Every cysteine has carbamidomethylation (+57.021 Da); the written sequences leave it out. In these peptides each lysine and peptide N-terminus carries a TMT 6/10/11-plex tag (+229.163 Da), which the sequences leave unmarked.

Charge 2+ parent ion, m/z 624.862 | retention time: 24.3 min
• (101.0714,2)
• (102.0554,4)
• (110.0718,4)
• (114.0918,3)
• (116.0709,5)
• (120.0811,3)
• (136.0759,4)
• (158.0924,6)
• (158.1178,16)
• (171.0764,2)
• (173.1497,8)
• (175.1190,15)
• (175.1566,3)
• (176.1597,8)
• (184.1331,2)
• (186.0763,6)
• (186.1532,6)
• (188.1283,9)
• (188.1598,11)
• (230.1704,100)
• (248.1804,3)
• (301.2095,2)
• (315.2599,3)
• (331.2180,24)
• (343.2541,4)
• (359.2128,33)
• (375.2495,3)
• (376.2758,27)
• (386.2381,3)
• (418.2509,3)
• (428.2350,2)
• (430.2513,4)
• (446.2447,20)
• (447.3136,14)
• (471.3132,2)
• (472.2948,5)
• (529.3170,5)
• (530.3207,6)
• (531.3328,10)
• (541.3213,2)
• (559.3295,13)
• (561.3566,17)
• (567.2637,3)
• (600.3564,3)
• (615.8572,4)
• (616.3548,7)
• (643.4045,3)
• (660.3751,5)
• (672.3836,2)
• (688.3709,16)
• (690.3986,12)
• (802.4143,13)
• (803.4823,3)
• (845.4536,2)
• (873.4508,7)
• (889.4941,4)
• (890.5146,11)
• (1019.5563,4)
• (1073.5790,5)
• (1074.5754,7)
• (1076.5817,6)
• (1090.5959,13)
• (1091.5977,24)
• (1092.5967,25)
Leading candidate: ESLENAK [almost certain]
Formula: C48[13C]8H95N11[15N]2O18; Calculated mass: 1247.7127 Da; Matched intensity: 58%; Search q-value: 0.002; From protein: Dystonin (Dst, Q91ZU6); Organism: Mus musculus; Measured neutral mass: 1247.709 Da; Residues the ladder does not order: none
Fragment assignments: 376.2758 = y1; 447.3136 = y2; 561.3566 = y3; 690.3986 = y4; 803.4823 = y5; 890.5146 = y6; 359.2128 = b1; 446.2447 = b2; 559.3295 = b3; 688.3709 = b4; 802.4143 = b5; 873.4508 = b6; 672.3836 = y4-H2O; 428.2350 = b2-H2O; 541.3213 = b3-H2O; 331.2180 = a1; 418.2509 = a2; 531.3328 = a3; 660.3751 = a4; 845.4536 = a6; 615.8572 = prec-H2O^2; 616.3548 = prec-NH3^2; 102.0554 = Imm-E; 230.1704 = intact tag

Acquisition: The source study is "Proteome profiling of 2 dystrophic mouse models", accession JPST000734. The analysed material came from Mus musculus. Conditions of this sample: strain: C57BL/6 background; material: tibialis anterior muscle; health: mixed: healthy and Duchenne muscular dystrophy models; time: 80 weeks of age; multiplexed genotypes: wild type, mdx, mdx52 (3 mice each); fraction: IEF fraction 47. Proteolysis was carried out with trypsin. MS2 spectra: HCD, acquired on Q Exactive.